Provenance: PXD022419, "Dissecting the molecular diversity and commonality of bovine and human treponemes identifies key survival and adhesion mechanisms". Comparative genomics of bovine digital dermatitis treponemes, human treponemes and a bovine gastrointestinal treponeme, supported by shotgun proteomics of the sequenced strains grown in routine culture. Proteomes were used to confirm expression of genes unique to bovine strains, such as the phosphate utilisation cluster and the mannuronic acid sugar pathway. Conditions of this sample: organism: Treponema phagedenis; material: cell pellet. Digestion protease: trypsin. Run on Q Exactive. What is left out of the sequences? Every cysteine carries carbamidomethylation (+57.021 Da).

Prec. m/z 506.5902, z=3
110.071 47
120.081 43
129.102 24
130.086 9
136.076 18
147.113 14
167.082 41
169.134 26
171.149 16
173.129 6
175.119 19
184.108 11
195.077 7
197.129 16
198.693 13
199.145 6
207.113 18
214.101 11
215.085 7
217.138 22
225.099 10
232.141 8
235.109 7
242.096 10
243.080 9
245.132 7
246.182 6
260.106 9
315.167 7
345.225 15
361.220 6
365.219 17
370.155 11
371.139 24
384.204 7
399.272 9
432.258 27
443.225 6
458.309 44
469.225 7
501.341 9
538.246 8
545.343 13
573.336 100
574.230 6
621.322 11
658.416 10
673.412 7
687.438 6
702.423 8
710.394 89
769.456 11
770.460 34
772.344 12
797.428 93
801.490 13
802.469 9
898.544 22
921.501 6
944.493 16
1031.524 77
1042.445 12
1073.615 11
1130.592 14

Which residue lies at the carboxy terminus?
R, arginine.

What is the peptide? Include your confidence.
QMQVSFSHDLLGR
Match confidence: near certain, 99%

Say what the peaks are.
175.119	y1
232.141	y2
345.225	y3
458.309	y4
573.336	y5
710.394	y6
797.428	y7
944.493	y8
1031.524	y9
1130.592	y10
260.106	b2
621.322	y11-NH3^2+
242.096	b2-H2O
243.080	b2-NH3
370.155	b3-H2O
371.139	b3-NH3
469.225	b4-H2O
1042.445	b9-H2O
207.113	int. SF-CO
225.099	int. SH
235.109	int. SF
315.167	int. QVS
110.071	H immonium
120.081	F immonium

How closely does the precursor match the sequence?
By calculation the m/z is 506.5892, which means an error of +2.1 ppm.